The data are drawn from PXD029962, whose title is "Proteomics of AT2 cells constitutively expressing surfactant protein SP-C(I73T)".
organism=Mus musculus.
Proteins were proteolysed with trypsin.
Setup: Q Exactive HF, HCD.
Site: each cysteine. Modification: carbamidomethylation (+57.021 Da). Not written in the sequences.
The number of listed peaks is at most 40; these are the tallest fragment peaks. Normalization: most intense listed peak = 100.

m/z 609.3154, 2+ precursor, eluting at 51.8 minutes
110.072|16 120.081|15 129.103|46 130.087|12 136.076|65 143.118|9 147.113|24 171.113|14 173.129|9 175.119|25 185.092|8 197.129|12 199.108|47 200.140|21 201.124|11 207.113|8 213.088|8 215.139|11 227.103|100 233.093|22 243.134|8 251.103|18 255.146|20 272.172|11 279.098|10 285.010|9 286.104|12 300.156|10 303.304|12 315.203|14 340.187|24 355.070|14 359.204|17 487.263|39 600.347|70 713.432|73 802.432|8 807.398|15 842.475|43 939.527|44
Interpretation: YDPEIIQSPR (very strong)
Mass error: +6.1 ppm | Intensity explained: 67% | Backbone bonds with an ion: 8 of 9 | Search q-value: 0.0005
Identified fragments: 136.076 [imm. Y], 175.119 [y1], 185.092 [SP internal], 199.108 [PE-CO internal], 213.088 [DP internal], 215.139 [EI-CO internal], 227.103 [PE internal], 243.134 [EI internal], 251.103 [a2], 255.146 [y2-NH3], 272.172 [y2], 279.098 [b2], 340.187 [PEI internal], 359.204 [y3], 487.263 [y4], 600.347 [y5], 713.432 [y6], 842.475 [y7], 939.527 [y8]